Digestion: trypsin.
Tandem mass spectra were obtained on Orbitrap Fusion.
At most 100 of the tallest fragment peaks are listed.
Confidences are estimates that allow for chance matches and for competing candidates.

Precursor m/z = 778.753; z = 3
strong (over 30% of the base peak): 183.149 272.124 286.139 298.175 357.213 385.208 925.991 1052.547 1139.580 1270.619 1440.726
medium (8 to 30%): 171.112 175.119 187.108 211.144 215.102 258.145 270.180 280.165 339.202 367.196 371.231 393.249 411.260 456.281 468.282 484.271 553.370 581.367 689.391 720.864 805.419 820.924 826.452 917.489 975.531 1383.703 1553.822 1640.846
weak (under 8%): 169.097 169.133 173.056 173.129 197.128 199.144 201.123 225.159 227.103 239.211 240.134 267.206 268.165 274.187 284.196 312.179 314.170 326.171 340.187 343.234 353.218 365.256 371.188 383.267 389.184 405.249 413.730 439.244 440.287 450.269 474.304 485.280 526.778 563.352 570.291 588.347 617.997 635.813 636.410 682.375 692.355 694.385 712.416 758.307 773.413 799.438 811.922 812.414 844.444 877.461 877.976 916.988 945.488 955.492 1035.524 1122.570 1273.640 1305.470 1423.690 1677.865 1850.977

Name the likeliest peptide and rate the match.
VDGLVPISLGLMSPEHTNSIVR
Posterior probability: 0.99
Other candidates: none

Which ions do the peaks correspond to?
169.133 is int(VP-CO), 171.112 is int(GL), 173.056 is int(DG), 173.129 is int(IS-CO), 175.119 is y1, 183.149 is int(PI-CO), 187.108 is a2, 197.128 is int(VP), 201.123 is int(IS), 211.144 is int(PI), 215.102 is b2, 227.103 is int(PE), 240.134 is int(SLG-H2O), 258.145 is int(SLG), 270.180 is int(GLV), 272.124 is b3, 274.187 is y2, 280.165 is int(PIS-H2O), 284.196 is int(LGL), 286.139 is int(DGL), 298.175 is int(PIS), 357.213 is a4, 367.196 is b4-H2O, 371.231 is int(ISLG), 385.208 is b4, 389.184 is int(GLMS), 411.260 is int(PISL), 413.730 is y7++, 456.281 is a5, 468.282 is int(PISLG), 474.304 is y4, 484.271 is b5, 526.778 is y9++, 570.291 is y10++, 581.367 is int(PISLGL), 588.347 is y5, 635.813 is y11++, 689.391 is y6, 692.355 is y12++, 720.864 is y13++, 811.922 is y15-H2O++, 812.414 is y15-NH3++, 820.924 is y15++, 826.452 is y7, 877.461 is y16++, 916.988 is y17-H2O++, 917.489 is y17-H2O++ 13C, 925.991 is y17++, 955.492 is y8, 975.531 is y18++, 1035.524 is y9-NH3, 1052.547 is y9, 1139.580 is y10, 1270.619 is y11, 1383.703 is y12, 1423.690 is y13-NH3, 1440.726 is y13, 1553.822 is y14, 1640.846 is y15, 1850.977 is y17